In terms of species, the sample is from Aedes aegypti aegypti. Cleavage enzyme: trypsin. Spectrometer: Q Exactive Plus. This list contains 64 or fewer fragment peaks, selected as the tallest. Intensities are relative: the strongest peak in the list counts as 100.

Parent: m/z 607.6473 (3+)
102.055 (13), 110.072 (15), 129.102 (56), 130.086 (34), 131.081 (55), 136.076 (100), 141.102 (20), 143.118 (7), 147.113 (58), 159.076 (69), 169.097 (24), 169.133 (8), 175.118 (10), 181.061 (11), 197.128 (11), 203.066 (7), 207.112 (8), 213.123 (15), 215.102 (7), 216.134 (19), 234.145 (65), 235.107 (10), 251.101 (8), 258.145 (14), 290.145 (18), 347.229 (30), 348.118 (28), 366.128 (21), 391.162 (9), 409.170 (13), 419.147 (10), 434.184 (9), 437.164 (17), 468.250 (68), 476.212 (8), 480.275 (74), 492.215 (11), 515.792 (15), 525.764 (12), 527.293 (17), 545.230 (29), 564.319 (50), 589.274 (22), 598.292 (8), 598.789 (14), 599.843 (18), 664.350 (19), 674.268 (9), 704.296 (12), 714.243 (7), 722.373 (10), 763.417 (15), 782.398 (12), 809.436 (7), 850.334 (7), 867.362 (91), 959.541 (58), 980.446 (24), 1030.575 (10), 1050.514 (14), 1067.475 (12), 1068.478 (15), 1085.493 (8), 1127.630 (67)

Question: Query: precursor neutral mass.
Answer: The value is 1819.920 Da, the product of (m/z − 1.00728) and 3.

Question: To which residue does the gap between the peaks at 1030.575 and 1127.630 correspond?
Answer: The match is proline (P): gap 97.055, residue mass 97.053.

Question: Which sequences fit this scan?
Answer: SAVDSYAPAPVVHHATAK [0.99]

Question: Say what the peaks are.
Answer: H immonium (110.072) | y1-H2O (129.102) | y1-NH3 (130.086) | a2 (131.081) | Y immonium (136.076) | internal-AP-CO (141.102) | y1 (147.113) | b2 (159.076) | internal-AP (169.097) | internal-PV-CO (169.133) | internal-PV (197.128) | internal-DS (203.066) | internal-YA-CO (207.112) | internal-VD (215.102) | internal-YA (235.107) | internal-SY (251.101) | b3 (258.145) | internal-DSY-H2O (348.118) | internal-DSY (366.128) | internal-DSYA (437.164) | y9^2+ (480.275) | y10^2+ (515.792) | y5 (527.293) | y11^2+ (564.319) | y12^2+ (599.843) | y6 (664.350) | y7 (763.417) | y15^2+ (782.398) | y9 (959.541) | y10 (1030.575) | y11 (1127.630)

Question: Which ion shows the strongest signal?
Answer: m/z 136.076 corresponds to Y immonium, i.e. the immonium ion of tyrosine.

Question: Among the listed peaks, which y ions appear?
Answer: y1, y5, y6, y7, y9, y10, y11, y12 and y15.